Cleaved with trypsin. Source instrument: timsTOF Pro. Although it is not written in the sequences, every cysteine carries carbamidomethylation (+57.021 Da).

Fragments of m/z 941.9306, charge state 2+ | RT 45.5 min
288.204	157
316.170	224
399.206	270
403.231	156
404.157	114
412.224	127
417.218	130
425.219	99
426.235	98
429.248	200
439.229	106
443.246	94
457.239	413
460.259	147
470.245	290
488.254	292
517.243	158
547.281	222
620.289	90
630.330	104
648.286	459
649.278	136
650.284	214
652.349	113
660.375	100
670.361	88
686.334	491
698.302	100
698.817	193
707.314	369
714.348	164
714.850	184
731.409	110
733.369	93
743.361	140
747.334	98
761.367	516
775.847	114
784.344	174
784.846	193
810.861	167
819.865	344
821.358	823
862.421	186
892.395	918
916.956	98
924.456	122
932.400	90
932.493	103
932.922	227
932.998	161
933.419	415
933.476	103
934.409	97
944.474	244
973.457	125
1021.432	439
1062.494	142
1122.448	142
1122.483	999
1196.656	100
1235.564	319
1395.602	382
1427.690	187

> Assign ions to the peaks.
288.204: y2
316.170: b3
399.206: b4-H2O
403.231: y3
404.157: internal-ATAC
417.218: b4
460.259: a5
470.245: b5-H2O
488.254: b5
547.281: y5
620.289: a6
648.286: b6
698.302: y12^2
707.314: y6
733.369: a7
743.361: b7-H2O
761.367: b7
784.344: y14^2
784.846: y14^2 M+1
810.861: y15-H2O^2
819.865: y15^2
821.358: y7
862.421: b8
892.395: y8
932.922: parent-H2O^2
933.419: parent-NH3^2
973.457: b9-H2O
1021.432: y9
1062.494: b10
1122.483: y10
1235.564: y11
1395.602: y12

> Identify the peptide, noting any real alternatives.
MIATACITEANCGSDIR [0.99]

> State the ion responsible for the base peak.
Ion y10 is the peak at m/z 1122.483: the last 10 residues (TEANCGSDIR), charge 1+.

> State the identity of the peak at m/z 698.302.
m/z 698.302 is assigned as y12^2, that is, the last 12 residues (CITEANCGSDIR), charge 2+.